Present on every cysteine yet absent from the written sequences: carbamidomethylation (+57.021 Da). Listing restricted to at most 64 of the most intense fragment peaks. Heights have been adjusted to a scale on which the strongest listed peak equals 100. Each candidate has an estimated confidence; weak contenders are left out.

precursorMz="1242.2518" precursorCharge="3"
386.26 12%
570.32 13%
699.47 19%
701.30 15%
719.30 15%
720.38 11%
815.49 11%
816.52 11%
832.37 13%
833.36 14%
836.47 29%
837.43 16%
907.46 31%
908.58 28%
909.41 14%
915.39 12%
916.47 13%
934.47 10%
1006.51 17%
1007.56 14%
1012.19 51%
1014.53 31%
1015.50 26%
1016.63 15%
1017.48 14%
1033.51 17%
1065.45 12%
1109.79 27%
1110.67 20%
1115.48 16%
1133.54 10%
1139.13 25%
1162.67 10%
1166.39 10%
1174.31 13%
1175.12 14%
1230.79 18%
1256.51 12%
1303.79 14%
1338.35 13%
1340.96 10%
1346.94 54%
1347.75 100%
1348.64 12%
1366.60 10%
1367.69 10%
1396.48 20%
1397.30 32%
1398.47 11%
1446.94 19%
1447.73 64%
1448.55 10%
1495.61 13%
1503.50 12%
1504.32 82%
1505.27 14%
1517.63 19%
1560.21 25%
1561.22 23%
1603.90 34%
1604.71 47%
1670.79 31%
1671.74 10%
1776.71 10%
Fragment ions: y3 +PNR = 386.26; y5 +AL = 570.32; y6 +E = 699.47; y7 +H = 836.47; y8 +A = 907.46; y9 +V = 1006.51; y12 +TCV = 1366.60; y22^2 = 1303.79; y23^2 +S = 1346.94; y24^2 +V = 1396.48; y27^2 +ILT = 1560.21; y28^2 +S = 1603.90; y29^3 +H = 1115.48; y30^3 +A = 1139.13; b6 = 719.30; b7 +L = 832.37; b6-18 = 701.30; b8-18 = 915.39; b9-18 = 1014.53; b28-18^2 = 1604.71; y7 13C = 837.43; y9 13C = 1007.56; y12 13C = 1367.69
Putative IDs:
1) YFAHSILTVSEEEWN(+0.98)TGQ(+0.98)TYTCVVAHEALPNR - 65%
2) YFAHSILTVSEEEWNTGQ(+0.98)TYTCVVAHEALPNR picked at isotope +1 - 20%
3) YFAHSILTVSEEEWNTGETYTCVVAHEALPNR picked at isotope +1 - 5%
Source protein: Immunoglobulin mu heavy chain (P0DOX6) | Observed mass: 3723.734 Da

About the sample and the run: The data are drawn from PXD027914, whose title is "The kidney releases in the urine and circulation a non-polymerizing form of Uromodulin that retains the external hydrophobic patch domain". The sample was sourced from Homo sapiens. Recorded for this sample: method: Orbitrap Fusion Lumos, trypsin digest, CID. For digestion, trypsin was used. Tandem mass spectra were obtained by CID. Fragment m/z values are accurate only to about 0.5.